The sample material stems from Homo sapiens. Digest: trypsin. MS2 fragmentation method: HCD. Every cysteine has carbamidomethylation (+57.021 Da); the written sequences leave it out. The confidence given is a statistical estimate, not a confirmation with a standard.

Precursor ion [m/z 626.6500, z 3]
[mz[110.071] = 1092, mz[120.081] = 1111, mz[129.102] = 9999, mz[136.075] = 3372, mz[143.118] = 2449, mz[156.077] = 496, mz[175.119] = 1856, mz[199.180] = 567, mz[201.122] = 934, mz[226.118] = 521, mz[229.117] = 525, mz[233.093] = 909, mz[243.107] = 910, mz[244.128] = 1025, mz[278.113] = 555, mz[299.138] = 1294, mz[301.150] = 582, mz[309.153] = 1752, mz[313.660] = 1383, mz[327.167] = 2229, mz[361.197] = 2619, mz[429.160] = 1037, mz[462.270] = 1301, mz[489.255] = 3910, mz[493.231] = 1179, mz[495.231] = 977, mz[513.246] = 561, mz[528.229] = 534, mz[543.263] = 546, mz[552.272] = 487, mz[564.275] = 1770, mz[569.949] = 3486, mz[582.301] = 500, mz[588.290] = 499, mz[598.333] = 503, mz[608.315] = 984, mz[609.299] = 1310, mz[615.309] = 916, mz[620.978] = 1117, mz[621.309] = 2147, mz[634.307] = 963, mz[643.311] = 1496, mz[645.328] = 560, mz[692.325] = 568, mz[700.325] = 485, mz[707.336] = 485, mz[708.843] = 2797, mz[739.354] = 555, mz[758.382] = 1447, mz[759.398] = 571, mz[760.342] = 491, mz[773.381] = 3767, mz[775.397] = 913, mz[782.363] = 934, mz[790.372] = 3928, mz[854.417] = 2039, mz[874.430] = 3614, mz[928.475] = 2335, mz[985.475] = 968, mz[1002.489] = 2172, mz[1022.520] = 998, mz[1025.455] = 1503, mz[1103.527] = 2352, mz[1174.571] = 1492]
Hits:
- GLKYNQATQTFHQWR 99%
Formula: C85H124N26O23
Calculated monoisotopic mass: 1876.9333 Da
Error: -2.7 ppm
Explained intensity: 57%
Neutral mass: 1876.928 Da
Annotation:
110.071 → H immonium
120.081 → F immonium
136.075 → Y immonium
143.118 → a2
175.119 → y1
243.107 → int NQ
278.113 → int YN
301.150 → int QAT
313.660 → y4(2+)
361.197 → y2
462.270 → b4
489.255 → y3
493.231 → y7-17(2+)
543.263 → y8-18(2+)
552.272 → y8(2+)
569.949 → y13(3+)
620.978 → parent-17(3+)
621.309 → parent-17(3+)+i
643.311 → y10-17(2+)
700.325 → y11-17(2+)
708.843 → y11(2+)
758.382 → b7-17
773.381 → y5
790.372 → y12(2+)
854.417 → y13(2+)
874.430 → y6
1002.489 → y7
1103.527 → y8
1174.571 → y9